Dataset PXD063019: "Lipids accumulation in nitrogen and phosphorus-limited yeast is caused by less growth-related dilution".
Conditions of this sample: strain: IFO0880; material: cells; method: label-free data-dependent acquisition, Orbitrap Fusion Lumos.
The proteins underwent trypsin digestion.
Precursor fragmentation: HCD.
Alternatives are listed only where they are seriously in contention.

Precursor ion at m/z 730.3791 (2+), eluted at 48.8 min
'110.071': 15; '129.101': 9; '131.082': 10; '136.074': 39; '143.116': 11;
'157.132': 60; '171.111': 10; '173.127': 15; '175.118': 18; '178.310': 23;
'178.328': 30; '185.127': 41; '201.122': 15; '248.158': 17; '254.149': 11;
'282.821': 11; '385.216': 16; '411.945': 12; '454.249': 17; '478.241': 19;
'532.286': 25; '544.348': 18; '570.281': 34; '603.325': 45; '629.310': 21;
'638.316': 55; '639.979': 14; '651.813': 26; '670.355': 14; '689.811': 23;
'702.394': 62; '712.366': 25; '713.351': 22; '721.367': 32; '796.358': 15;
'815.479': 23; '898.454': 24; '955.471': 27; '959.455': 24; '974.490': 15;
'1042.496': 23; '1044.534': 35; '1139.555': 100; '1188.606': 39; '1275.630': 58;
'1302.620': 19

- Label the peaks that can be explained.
  248.158 [y2]; 385.216 [y3]; 532.286 [y4]; 603.325 [y5]; 702.394 [y6]; 815.479 [y7]; 1044.534 [y9]; 1188.606 [y11]; 1275.630 [y12]; 638.316 [y12++]; 185.127 [b2]; 129.101 [y1-H2O]; 629.310 [y12-H2O++]; 254.149 [b3-H2O]; 157.132 [a2]; 721.367 [precursor-H2O++]; 143.116 [int(VA-CO)]; 171.111 [int(VA)]; 173.127 [int(LS-CO)]; 201.122 [int(LS)]; 110.071 [immonium H]

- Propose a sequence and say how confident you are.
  {"ALSGSDNIVAFHTK": "firm, 99%"}

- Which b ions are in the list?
  b2.

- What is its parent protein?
  Homoserine dehydrogenase (FGENESH: predicted gene_2.156, A0A0K3CD65, Rhodotorula toruloides), residues 480 to 493; the same sequence is also encoded elsewhere (other genes: 3).

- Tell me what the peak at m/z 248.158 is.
  The ion observed at m/z 248.158 is y2. It represents the last 2 residues (TK), charge 1+.